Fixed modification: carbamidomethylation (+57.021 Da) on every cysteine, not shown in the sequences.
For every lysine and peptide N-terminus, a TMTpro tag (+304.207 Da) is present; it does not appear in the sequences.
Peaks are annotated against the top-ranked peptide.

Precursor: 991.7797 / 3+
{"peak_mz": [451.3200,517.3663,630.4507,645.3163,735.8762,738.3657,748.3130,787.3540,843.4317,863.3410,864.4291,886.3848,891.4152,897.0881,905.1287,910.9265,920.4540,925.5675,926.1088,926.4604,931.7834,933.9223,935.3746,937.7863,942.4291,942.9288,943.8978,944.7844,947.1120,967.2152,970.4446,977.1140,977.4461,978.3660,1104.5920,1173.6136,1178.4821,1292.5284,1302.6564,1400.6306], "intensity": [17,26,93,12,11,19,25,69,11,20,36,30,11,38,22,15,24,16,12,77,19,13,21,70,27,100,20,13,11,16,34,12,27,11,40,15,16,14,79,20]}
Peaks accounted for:
- 748.3130: y6
- 863.3410: y7 +D
- 978.3660: y8 +D
- 1178.4821: y10 +SL
- 1292.5284: y11 +N
- 787.3540: y14++ +PAL
- 935.3746: y16++ +S(+79.97)E
- 517.3663: b2 +LV
- 630.4507: b3 +L
- 1104.5920: b7
- 1400.6306: b9 +S(+79.97)E
- 738.3657: y14-H3PO4++
- 886.3848: y16-H3PO4++
- 943.8978: y17-H3PO4++
- 925.5675: b6-CH4SO
- 1173.6136: b8-H3PO4
- 1302.6564: b9-H3PO4
- 970.4446: precursor-CH4SO+++
Rank 1: LVLPM(+15.99)DDS(+79.97)EPALNSLDDTRHS(+79.97)PA (confidence 0.95)
Formula: C113[13C]7H196N30[15N]2O49P2S | Theoretical neutral mass: 2972.3200 Da | Precursor error: -0.9 ppm | Explained intensity: 49% | Taxon: Mus musculus | Observed mass: 2972.317 Da | Order not shown by the fragments: L1-V2, P4-D7, S8-E9, P10-L12, S14-L15, T18-A23

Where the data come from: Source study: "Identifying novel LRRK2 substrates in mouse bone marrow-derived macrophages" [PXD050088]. organism=Mus musculus. Experimental condition: material: bone marrow-derived macrophages. Cleavage enzyme: trypsin. Spectra were recorded on Orbitrap Eclipse using CID fragmentation.